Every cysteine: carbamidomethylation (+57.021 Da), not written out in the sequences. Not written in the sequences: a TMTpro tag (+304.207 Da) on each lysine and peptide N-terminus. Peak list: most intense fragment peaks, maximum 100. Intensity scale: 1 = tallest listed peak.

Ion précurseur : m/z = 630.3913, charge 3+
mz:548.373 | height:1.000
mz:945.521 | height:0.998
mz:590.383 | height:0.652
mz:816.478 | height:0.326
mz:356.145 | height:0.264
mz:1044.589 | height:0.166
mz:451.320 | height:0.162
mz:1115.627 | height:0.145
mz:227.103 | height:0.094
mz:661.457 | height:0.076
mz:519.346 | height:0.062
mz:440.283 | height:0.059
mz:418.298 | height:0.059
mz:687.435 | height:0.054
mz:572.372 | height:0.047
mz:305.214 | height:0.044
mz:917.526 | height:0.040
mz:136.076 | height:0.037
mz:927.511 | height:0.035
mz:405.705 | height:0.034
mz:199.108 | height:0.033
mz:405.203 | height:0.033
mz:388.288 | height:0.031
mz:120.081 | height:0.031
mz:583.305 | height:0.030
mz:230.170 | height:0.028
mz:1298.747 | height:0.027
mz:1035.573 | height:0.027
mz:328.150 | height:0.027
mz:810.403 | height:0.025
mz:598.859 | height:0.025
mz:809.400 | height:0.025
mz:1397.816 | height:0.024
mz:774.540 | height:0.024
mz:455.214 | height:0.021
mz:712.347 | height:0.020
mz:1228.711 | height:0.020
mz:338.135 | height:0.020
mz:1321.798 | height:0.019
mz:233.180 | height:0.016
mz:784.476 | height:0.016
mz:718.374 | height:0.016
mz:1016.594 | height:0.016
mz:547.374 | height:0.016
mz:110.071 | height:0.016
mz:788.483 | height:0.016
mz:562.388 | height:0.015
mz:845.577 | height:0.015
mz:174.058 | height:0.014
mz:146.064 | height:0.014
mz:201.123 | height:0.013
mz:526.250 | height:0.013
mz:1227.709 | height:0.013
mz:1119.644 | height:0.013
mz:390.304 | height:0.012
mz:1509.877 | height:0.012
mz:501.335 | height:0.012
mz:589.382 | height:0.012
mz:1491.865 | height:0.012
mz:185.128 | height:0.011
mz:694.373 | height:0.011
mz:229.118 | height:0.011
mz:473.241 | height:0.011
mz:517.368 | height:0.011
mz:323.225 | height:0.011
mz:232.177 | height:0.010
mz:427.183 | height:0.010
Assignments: 185.13: int AL, 199.11: int PE-CO, 201.12: int EV-CO, 227.10: int PE, 229.12: int EV, 305.21: whole tag, 338.14: int PEE-H2O, 356.15: int PEE, 390.30: a1, 418.30: b1, 427.18: int APEE, 451.32: y1, 455.21: int PEEV, 501.34: b2-H2O, 519.35: b2, 526.25: int PEEVA, 548.37: y2, 562.39: a3, 572.37: b3-H2O, 590.38: b3, 661.46: y3, 687.44: b4, 774.54: y4, 788.48: a5, 816.48: b5, 845.58: y5, 917.53: a6, 927.51: b6-H2O, 945.52: b6, 1016.59: a7, 1044.59: b7, 1115.63: b8, 1228.71: b9
Best match: LTAPEEVALLPK
Confidence: secure
Modifications: only the fixed ones | Elemental formula: C75[13C]14H151N15[15N]4O24 | Monoisotopic mass: 1888.1530 Da | Intensity explained: 86% | Bonds covered: 11 of 11 | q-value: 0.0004 | From protein: 5-formyltetrahydrofolate cyclo-ligase (Mthfs, A0ABK0LXC0) | Position in protein: 95-106 | Neutral mass: 1888.152 Da

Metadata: The sample was sourced from Rattus norvegicus. Cleaved with trypsin. MS/MS acquired on Q Exactive HF.